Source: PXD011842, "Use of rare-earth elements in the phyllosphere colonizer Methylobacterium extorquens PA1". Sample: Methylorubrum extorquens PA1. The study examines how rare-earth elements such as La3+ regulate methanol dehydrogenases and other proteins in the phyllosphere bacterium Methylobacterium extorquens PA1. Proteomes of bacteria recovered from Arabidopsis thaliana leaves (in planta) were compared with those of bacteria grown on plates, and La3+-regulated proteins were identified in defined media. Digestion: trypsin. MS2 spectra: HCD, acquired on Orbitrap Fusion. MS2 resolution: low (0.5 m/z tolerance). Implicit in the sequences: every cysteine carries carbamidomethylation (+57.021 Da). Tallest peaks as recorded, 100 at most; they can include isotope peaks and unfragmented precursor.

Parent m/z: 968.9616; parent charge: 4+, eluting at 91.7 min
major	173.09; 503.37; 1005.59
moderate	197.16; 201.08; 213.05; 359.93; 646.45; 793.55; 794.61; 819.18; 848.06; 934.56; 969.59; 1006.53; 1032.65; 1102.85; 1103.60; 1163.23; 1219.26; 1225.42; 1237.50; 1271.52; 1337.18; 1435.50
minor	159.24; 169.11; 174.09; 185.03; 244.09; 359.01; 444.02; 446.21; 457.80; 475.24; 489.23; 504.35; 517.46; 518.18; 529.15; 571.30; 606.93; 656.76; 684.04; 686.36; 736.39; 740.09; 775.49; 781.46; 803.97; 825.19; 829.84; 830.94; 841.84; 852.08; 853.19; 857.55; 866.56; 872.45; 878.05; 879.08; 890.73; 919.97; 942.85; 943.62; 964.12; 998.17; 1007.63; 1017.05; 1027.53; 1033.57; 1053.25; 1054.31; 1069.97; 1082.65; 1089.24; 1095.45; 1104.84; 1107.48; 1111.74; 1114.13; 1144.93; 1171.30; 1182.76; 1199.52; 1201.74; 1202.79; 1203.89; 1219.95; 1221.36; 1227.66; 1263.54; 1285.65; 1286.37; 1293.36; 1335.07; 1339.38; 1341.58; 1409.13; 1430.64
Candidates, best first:
1. TVQDCAILLGSMAGHDPRDTTSVDMPVPDFEAAISR | high
Chemical formula: C163H262N46O57S3
Calculated monoisotopic mass: 3871.8179 Da
Mass error: -0.2 ppm
Share of listed intensity explained: 39%
Organism: Methylorubrum extorquens
Neutral mass: 3871.817 Da
Residues whose order the peaks leave open: T1-V2, Q3-D16, R18-D24, P26-V27, P28-D29, A33-R36
Assigned peaks:
a2	173.09
b2	201.08
y4	446.21
y9(2+)	503.37
y5	517.46
y6	646.45
y7-H2O	775.49
y7	793.55
b24(3+)	848.06
y9	1005.59
y9 iso1	1006.53
y19(2+)	1054.31
y20(2+)	1102.85
y11	1201.74
b24(2+)	1271.52